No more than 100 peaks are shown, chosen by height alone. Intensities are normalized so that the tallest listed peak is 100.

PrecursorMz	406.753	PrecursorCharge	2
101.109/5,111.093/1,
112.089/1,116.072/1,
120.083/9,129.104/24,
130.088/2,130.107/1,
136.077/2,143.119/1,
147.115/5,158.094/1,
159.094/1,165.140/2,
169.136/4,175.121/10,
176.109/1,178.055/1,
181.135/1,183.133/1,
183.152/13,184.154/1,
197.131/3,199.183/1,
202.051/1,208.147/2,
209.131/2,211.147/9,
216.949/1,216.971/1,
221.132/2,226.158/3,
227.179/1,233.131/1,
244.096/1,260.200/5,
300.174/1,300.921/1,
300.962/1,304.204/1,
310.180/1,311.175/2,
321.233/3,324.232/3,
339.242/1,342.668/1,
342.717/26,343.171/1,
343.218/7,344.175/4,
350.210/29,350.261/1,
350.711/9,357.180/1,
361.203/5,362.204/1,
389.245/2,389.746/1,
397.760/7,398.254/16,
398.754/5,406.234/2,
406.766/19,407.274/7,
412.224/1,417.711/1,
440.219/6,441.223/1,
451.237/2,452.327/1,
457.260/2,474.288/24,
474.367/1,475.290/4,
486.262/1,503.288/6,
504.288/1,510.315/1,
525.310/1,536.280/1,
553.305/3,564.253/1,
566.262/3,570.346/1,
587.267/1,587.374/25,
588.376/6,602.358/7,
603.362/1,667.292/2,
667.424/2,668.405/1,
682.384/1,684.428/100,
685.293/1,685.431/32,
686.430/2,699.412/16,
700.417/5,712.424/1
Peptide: IPVNELK
Reliability: 99%
Mods: none
Monoisotopic mass: 811.4804 Da
Matched intensity: 29%
Backbone bonds with an ion: 6 of 6
Precursor neutral mass: 811.491 Da
Stretches of unproven order: none
Assigned peaks: 101.109 (imm(K)), 129.104 (y1-18), 130.088 (y1-17), 130.107 (y1-18+i), 147.115 (y1), 183.152 (a2), 184.154 (a2+i), 211.147 (b2), 260.200 (y2), 311.175 (internal PVN), 350.210 (y6^2), 350.711 (y6^2+i), 357.180 (internal NEL), 389.245 (y3), 440.219 (internal PVNE), 441.223 (internal PVNE+i), 486.262 (y4-17), 503.288 (y4), 504.288 (y4+i), 525.310 (a5), 536.280 (b5-17), 553.305 (b5), 602.358 (y5), 603.362 (y5+i), 682.384 (y6-17), 699.412 (y6), 700.417 (y6+i)

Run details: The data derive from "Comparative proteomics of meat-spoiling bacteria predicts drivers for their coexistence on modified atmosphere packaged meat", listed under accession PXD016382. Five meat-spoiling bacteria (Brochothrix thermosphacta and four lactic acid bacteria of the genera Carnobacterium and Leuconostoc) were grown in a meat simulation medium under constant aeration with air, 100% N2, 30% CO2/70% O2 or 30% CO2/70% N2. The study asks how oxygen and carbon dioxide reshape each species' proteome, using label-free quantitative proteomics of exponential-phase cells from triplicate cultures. Conditions of this sample: material: bacterial cells; medium: meat simulation medium; time: exponential growth phase. Proteins were digested with trypsin. Mass spectrometer: Q Exactive HF-X. Fragmentation method: HCD.